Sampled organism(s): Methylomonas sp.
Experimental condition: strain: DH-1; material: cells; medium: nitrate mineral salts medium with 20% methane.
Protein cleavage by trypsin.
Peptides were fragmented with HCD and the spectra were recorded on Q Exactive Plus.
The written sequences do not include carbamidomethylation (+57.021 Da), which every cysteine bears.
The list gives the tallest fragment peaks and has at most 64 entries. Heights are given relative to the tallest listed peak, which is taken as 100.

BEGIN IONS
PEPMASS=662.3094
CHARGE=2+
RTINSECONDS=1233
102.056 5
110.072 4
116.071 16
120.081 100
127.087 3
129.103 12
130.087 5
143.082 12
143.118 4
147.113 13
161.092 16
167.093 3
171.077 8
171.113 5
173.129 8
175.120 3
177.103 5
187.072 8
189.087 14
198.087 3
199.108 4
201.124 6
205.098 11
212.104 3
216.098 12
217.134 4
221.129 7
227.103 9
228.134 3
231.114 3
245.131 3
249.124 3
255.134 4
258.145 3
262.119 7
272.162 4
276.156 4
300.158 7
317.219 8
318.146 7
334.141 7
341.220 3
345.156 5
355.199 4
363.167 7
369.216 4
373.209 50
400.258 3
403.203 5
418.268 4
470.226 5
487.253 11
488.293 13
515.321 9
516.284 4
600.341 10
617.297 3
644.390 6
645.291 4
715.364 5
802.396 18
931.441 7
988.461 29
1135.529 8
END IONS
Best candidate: STFGESDLNPEK
Confidence: high
Calculated mass: 1322.5990 Da | Precursor error: +3.9 ppm | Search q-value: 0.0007 | Precursor neutral mass: 1322.604 Da
Annotation:
102.056 → immonium E
120.081 → immonium F
129.103 → y_1-18
130.087 → y_1-17
147.113 → y_1
161.092 → a_2
171.077 → b_2-18
177.103 → int. FG-28
187.072 → int. GE
189.087 → b_2
199.108 → int. PE-28
205.098 → int. FG
212.104 → int. NP
221.129 → int. TF-28
227.103 → int. PE
228.134 → int. LN
231.114 → int. TF-18
249.124 → int. TF
258.145 → y_2-18
276.156 → y_2
318.146 → b_3-18
334.141 → int. FGE
355.199 → y_3-18
373.209 → y_3
470.226 → y_4-17
487.253 → y_4
600.341 → y_5
715.364 → y_6
802.396 → y_7
931.441 → y_8
988.461 → y_9
1135.529 → y_10